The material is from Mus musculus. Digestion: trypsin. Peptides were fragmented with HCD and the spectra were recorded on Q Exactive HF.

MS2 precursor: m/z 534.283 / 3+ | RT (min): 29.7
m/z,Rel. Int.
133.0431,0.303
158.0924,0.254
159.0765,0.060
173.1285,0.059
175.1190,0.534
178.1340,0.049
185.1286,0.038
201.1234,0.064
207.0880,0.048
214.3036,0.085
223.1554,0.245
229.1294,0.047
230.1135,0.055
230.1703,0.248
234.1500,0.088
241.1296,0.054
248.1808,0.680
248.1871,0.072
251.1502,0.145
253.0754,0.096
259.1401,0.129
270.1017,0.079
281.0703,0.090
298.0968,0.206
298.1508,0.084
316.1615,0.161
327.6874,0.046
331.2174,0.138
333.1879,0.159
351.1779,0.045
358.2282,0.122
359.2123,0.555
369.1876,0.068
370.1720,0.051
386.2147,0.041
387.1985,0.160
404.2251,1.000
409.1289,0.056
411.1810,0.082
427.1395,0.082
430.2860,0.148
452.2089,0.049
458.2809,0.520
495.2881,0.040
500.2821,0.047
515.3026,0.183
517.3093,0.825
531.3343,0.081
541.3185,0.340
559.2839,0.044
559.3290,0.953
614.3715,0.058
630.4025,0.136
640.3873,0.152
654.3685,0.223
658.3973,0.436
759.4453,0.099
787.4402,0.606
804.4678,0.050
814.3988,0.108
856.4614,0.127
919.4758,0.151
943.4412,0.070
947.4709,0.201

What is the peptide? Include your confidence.
1. (tmt)-EVTVEC(cam)HIAGTR: 0.99

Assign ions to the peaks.
175.1190 is y1, 333.1879 is y3, 404.2251 is y4, 517.3093 is y5, 654.3685 is y6, 327.6874 is y6^2, 814.3988 is y7, 943.4412 is y8, 359.2123 is b1, 458.2809 is b2, 559.3290 is b3, 658.3973 is b4, 787.4402 is b5, 947.4709 is b6, 158.0924 is y1-NH3, 259.1401 is y2-NH3, 316.1615 is y3-NH3, 386.2147 is y4-H2O, 387.1985 is y4-NH3, 500.2821 is y5-NH3, 541.3185 is b3-H2O, 640.3873 is b4-H2O, 331.2174 is a1, 430.2860 is a2, 531.3343 is a3, 630.4025 is a4, 759.4453 is a5, 919.4758 is a6, 159.0765 is int(GT), 173.1285 is int(VT-CO), 185.1286 is int(IA), 201.1234 is int(VT), 223.1554 is int(HI-CO), 230.1135 is int(AGT), 251.1502 is int(HI), 270.1017 is int(C(cam)H-CO), 298.0968 is int(C(cam)H), 409.1289 is int(EC(cam)H-H2O), 411.1810 is int(C(cam)HI), 427.1395 is int(EC(cam)H), 133.0431 is C(cam) immonium, 230.1703 is cleaved tag

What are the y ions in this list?
y1, y3, y4, y5, y6, y7 and y8.

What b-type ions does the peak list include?
b1, b2, b3, b4, b5 and b6.